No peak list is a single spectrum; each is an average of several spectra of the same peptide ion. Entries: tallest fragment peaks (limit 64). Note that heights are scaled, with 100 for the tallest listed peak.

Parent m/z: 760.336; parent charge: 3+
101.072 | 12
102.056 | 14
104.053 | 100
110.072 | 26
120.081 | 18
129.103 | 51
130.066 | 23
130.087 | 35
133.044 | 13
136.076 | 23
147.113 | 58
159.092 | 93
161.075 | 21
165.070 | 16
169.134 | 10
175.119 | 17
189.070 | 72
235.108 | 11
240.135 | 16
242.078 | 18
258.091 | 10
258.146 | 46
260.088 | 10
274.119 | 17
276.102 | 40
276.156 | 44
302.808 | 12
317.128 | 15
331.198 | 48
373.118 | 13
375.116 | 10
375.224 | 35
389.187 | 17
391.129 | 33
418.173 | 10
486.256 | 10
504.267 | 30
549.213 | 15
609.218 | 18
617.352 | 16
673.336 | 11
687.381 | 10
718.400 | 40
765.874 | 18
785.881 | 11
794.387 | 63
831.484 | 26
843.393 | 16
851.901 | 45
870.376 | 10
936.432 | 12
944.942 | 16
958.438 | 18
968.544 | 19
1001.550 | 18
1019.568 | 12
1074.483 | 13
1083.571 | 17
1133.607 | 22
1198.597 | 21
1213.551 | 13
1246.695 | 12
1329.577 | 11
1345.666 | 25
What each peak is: y1 at 147.113, y2 at 276.156, y3 at 375.224, y4 at 504.267, y5 at 617.352, y6 at 718.400, y7 at 831.484, y8 at 968.544, y9 at 1083.571, y10 at 1198.597, y11 at 1345.666, y11^2 at 673.336, y13^2 at 765.874, y14^2 at 794.387, y15^2 at 851.901, y16^2 at 944.942, y19^2 at 1074.483, b2 at 189.070, b3 at 276.102, b4 at 391.129, y1-18 at 129.103, y1-17 at 130.087, y2-18 at 258.146, y4-18 at 486.256, y14-17^2 at 785.881, y15-17^2 at 843.393, y16-17^2 at 936.432, b3-18 at 258.091, b4-18 at 373.118, a2 at 161.075, internal GSD-18 at 242.078, internal GSD at 260.088, imm(Q) at 101.072, imm(E) at 102.056, imm(M) at 104.053, imm(H) at 110.072, imm(F) at 120.081, imm(W) at 159.092
Plausible peptides:
1) MGSDWDGGQFDDHLTIEVEK (0.99)
Monoisotopic mass: 2277.9848 Da
Explained intensity: 73%
Bonds covered: 18 of 19

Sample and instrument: The material is from Escherichia coli. Acquired with HCD fragmentation.